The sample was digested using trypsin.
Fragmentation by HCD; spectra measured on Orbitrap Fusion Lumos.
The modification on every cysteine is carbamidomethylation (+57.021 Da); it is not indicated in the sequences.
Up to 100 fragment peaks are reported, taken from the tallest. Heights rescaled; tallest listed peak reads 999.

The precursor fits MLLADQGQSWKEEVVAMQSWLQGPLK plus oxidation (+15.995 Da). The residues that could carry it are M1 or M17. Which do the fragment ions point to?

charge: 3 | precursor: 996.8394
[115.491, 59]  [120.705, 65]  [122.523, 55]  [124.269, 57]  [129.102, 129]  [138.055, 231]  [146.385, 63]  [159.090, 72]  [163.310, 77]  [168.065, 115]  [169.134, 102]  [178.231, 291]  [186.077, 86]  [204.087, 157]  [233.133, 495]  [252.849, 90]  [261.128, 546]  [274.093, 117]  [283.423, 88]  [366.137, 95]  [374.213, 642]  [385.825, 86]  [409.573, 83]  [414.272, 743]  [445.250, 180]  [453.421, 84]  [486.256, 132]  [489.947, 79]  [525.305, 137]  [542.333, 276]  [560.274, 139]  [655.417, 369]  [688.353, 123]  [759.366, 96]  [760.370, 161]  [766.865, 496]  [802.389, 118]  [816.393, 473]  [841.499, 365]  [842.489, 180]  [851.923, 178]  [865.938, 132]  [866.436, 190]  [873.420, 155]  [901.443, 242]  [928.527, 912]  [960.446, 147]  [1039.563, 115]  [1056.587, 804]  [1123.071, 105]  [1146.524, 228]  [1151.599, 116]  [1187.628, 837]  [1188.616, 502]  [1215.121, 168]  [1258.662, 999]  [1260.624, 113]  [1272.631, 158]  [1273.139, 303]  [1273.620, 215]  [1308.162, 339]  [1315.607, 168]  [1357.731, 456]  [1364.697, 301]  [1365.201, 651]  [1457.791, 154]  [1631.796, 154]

Compatible with b3 at 374.213, y10 at 1187.628 and y11 at 1258.662: M1. Not compatible: M17. Localized to M1: M(+15.99)LLADQGQSWKEEVVAMQSWLQGPLK.

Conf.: firm
Ions assigned: y4 at 414.27; y5 at 542.33; y6 at 655.42; y7 at 841.50; y8 at 928.53; y9 at 1056.59; y10 at 1187.63; y11 at 1258.66; y12 at 1357.73; y21++ at 1215.12; y22++ at 1272.63; y23++ at 1308.16; y24++ at 1364.70; b2 at 261.13; b3 at 374.21; b4 at 445.25; b5 at 560.27; b8 at 873.42; b9 at 960.45; b10 at 1146.52; b13++ at 766.87; b14 at 1631.80; b14++ at 816.39; b15++ at 865.94; b16++ at 901.44; y1-H2O at 129.10; y5-NH3 at 525.31; y9-NH3 at 1039.56; a2 at 233.13; internal KEEV at 486.26; imm W at 159.09; b15++ M+1 at 866.44; y22++ M+1 at 1273.14; y24++ M+1 at 1365.20